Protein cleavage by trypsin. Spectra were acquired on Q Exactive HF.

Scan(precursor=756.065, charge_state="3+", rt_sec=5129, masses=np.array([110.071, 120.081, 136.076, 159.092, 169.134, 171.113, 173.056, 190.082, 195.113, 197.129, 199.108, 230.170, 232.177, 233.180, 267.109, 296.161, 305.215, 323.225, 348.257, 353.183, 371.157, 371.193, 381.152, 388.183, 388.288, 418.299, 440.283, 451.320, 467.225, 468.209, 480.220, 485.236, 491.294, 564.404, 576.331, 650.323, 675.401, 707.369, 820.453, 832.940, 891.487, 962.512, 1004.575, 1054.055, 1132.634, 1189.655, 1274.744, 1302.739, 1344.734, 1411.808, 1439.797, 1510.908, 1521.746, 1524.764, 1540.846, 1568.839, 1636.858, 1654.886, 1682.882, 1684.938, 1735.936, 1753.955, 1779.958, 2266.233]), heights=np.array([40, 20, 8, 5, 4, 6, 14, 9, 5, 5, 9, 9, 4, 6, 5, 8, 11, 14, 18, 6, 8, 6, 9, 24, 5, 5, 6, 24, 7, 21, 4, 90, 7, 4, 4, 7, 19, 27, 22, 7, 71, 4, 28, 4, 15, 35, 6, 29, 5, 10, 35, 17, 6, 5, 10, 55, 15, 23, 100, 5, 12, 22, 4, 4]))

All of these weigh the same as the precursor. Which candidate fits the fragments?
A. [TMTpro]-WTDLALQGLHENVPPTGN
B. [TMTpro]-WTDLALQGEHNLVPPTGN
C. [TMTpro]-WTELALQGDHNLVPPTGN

Answer: A

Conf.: 0.99
Fragment ions:
mz,ion
190.08,y(2) +GN
388.18,y(4) +PT
485.24,y(5) +P
491.29,b(1) +[TMTpro]-W
707.37,b(3) +TD
820.45,b(4) +L
891.49,b(5) +A
1004.58,b(6) +L
1132.63,b(7) +Q
1189.66,b(8) +G
1302.74,b(9) +L
1439.80,b(10) +H
1568.84,b(11) +E
1682.88,b(12) +N
173.06,y(2)-NH3
371.16,y(4)-NH3
467.23,y(5)-H2O
468.21,y(5)-NH3
832.94,b(12)-H2O++
1274.74,a(9)
1411.81,a(10)
1540.85,a(11)
1654.89,a(12)
169.13,internal-VP-CO
171.11,internal-GL
195.11,internal-PP
197.13,internal-VP
199.11,internal-PT
267.11,internal-HE
296.16,internal-PPT
353.18,internal-PPTG
381.15,internal-HEN
480.22,internal-HENV
110.07,imm H
159.09,imm W
305.22,whole tag